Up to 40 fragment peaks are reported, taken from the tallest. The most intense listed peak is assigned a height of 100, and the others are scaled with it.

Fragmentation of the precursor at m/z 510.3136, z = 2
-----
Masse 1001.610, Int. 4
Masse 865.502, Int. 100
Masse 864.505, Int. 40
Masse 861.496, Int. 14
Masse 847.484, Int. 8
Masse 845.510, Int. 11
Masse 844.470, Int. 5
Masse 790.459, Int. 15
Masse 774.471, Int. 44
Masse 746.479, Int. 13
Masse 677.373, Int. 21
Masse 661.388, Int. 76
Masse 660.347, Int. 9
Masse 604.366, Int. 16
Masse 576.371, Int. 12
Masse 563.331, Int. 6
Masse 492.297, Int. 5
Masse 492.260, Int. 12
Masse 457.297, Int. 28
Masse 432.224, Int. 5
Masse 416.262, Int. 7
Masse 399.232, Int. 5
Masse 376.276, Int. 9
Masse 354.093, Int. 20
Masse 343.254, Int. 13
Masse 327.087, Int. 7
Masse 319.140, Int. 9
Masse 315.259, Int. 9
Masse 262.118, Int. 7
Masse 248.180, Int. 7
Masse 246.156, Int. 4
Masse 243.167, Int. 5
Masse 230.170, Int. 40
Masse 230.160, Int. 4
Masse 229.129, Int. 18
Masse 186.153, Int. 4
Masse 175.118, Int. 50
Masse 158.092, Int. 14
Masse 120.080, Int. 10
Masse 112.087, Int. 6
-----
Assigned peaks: y(1) +R (175.118); y(2) +A (246.156); y(4) +GL (416.262); y(5) +F (563.331); y(6) +N (677.373); b(1) +(+229.16)-L (343.254); b(2) +N (457.297); b(3) +F (604.366); b(4) +G (661.388); b(5) +L (774.471); b(6) +A (845.510); y(1)-NH3 (158.092); y(2)-NH3 (229.129); y(4)-NH3 (399.232); y(6)-NH3 (660.347); a(1) (315.259); a(3) (576.371); a(5) (746.479); internal NF (262.118); internal NFG (319.140); internal NFGL (432.224); R-NH3 immonium (112.087); F immonium (120.080); tag ion (230.170)
Peptide: (+229.16)-LNFGLAR
Estimated confidence: confident
Close rivals: none close
PTMs: a TMT 6/10/11-plex tag on the N-terminus; Formula: C44[13C]4H79N12[15N]O11; Calculated monoisotopic mass: 1018.6127 Da; Precursor error: -0.0 ppm; Cleavages seen: 6 of 6; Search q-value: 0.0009; Source protein: Triokinase/FMN cyclase (TKFC, A0A8C0PJ31); Protein positions: 116-122; Species: Canis lupus

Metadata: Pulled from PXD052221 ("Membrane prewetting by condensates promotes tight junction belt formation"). Derived from Canis lupus familiaris. Experimental condition: strain: MDCK-II. Digestion was done with trypsin. Data were collected on Orbitrap Fusion Lumos.